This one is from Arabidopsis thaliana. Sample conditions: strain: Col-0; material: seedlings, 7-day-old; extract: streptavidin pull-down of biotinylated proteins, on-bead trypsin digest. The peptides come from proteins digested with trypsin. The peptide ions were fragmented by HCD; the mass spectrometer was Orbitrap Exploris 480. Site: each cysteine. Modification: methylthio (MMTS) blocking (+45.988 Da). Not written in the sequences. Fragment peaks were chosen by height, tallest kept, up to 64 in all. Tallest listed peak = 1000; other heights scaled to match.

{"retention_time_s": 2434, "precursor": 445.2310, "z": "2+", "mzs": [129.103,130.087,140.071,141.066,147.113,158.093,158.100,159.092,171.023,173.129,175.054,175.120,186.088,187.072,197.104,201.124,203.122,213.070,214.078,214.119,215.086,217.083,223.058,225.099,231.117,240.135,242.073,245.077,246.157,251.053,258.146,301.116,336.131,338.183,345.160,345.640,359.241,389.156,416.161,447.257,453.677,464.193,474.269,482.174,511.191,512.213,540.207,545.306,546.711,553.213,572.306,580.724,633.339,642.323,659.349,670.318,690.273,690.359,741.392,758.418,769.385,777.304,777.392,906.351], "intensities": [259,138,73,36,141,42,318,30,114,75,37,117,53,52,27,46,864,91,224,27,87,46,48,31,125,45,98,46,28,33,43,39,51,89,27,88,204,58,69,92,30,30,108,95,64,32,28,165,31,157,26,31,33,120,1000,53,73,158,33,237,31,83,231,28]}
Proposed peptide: MVNADLAR - very high, 99%
Elemental formula: C36H64N12O12S
Precursor error: -1.4 ppm
Cleavages seen: 7 of 7
Neutral mass: 888.447 Da
Residues the ladder does not order: none
Annotated peaks: 659.349: y6 | 203.122: a2 | 758.418: y7 | 359.241: y3 | 545.306: y5 | 231.117: b2 | 642.323: y6-NH3 | 175.120: y1 | 474.269: y4 | 186.088: int NA | 187.072: int AD | 158.093: y1-NH3 | 301.116: int NAD | 741.392: y7-NH3 | 246.157: y2 | 345.160: b3 | 214.119: int VN